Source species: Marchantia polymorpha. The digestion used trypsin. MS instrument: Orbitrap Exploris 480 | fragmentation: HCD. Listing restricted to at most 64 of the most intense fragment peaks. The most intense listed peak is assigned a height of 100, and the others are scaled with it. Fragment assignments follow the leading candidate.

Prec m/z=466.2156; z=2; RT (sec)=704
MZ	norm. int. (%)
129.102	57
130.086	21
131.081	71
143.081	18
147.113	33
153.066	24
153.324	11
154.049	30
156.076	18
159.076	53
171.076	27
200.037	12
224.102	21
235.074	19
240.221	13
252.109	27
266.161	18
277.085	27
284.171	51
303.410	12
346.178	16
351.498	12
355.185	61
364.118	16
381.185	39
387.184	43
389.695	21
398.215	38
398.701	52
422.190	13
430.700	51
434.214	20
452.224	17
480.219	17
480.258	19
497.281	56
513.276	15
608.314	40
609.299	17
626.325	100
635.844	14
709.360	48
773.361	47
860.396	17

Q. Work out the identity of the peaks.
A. 147.113 (y1+ +K) | 284.171 (y2+ +H) | 398.215 (y3+ +N) | 497.281 (y4+ +V) | 626.325 (y5+ +E) | 773.361 (y6+ +M[+15.9949]) | 387.184 (y6++) | 860.396 (y7+ +S) | 430.700 (y7++) | 159.076 (b2+ +AS) | 129.102 (y1-H2O+) | 130.086 (y1-NH3+) | 266.161 (y2-H2O+) | 381.185 (y3-NH3+) | 480.258 (y4-NH3+) | 608.314 (y5-H2O+) | 609.299 (y5-NH3+) | 709.360 (y6-CH4SO+) | 355.185 (y6-CH4SO++) | 398.701 (y7-CH4SO++) | 422.190 (y7-NH3++) | 131.081 (a2+) | 235.074 (int(SM[+15.9949])) | 252.109 (int(NH)) | 277.085 (int(M[+15.9949]E)) | 364.118 (int(SM[+15.9949]E)) | 480.219 (int(EVNH))

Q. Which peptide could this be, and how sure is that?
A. ASM[+15.9949]EVNHK, 99%